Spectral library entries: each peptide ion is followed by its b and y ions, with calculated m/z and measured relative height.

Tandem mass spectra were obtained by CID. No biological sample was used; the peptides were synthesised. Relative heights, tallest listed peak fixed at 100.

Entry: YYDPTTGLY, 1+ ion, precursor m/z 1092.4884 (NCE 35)
911.4146 [100] b8
651.3348 [28] y6
798.3304 [12] b7
741.3090 [10] b6
766.3618 [10] y7
442.1609 [5] b3
640.2613 [2] b5

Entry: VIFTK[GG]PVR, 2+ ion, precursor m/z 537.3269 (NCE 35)
431.2507 [100] y6^2+
861.4941 [46] y6
371.2401 [37] y3
703.4138 [19] b5
487.7927 [17] y7^2+
714.4257 [16] y5
213.1598 [13] b2
613.3780 [13] y4
360.2282 [6] b3
461.2758 [6] b4
450.2711 [5] b7^2+
357.7165 [4] y5^2+
899.5349 [4] b7
175.1190 [3] y1
307.1927 [2] y4^2+

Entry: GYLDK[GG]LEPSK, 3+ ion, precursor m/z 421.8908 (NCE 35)
522.2902 [100] y8^2+
331.1976 [70] y3
467.2375 [38] b7^2+
465.7482 [26] y7^2+
460.2402 [22] y4
221.0921 [20] b2
402.7162 [20] b6^2+
449.2031 [10] b4
573.3243 [10] y5
408.2347 [9] y6^2+
334.1761 [8] b3
346.1741 [6] b5^2+
287.1658 [4] y5^2+
691.3409 [4] b5
166.1024 [3] y3^2+
804.4250 [3] b6
147.1128 [2] y1
230.6237 [1] y4^2+
234.1448 [1] y2

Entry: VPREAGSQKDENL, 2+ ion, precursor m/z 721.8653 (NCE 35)
656.3180 [100] b12^2+
599.2966 [64] b11^2+
534.7753 [46] b10^2+
825.4213 [41] b8
953.5163 [35] b9
672.3311 [34] y12^2+
1068.5432 [22] b10
697.3628 [18] b7
553.3093 [17] b5
618.3093 [16] y5
623.8047 [14] y11^2+
610.3307 [11] b6
482.2722 [9] b4
961.4585 [9] y9
1090.5011 [7] y10
477.2618 [6] b9^2+
890.4214 [6] y8
1197.5858 [6] b11
746.3679 [3] y6
246.1448 [2] y2
353.2296 [2] b3
375.1874 [2] y3
490.2144 [2] y4
833.4000 [2] y7
1246.6022 [2] y11

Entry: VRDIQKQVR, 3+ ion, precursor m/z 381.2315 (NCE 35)
371.2037 [100] b3
530.3409 [44] y4
402.2459 [37] y3
484.2878 [26] b4
386.2454 [25] y6^2+
612.3464 [16] b5
274.1874 [10] y2
175.1190 [8] y1
242.6475 [6] b4^2+
265.6741 [6] y4^2+
329.7034 [5] y5^2+
434.7536 [4] b7^2+
658.3995 [3] y5
740.4413 [3] b6
256.1768 [2] b2
201.6266 [1] y3^2+
306.6768 [1] b5^2+
443.7589 [1] y7^2+

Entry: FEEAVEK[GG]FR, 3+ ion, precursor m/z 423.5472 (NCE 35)
322.1874 [100] y2
496.7616 [97] y7^2+
277.1183 [84] b2
564.3253 [81] y3
477.1980 [65] b4
693.3679 [51] y4
282.6663 [47] y3^2+
561.2829 [42] y8^2+
576.2664 [41] b5
347.1876 [40] y4^2+
396.7218 [37] y5^2+
406.1609 [25] b3
175.1190 [18] y1
547.7613 [14] b8^2+
705.3090 [10] b6
432.2403 [9] y6^2+
474.2271 [9] b7^2+
792.4363 [5] y5
863.4734 [2] y6
947.4469 [1] b7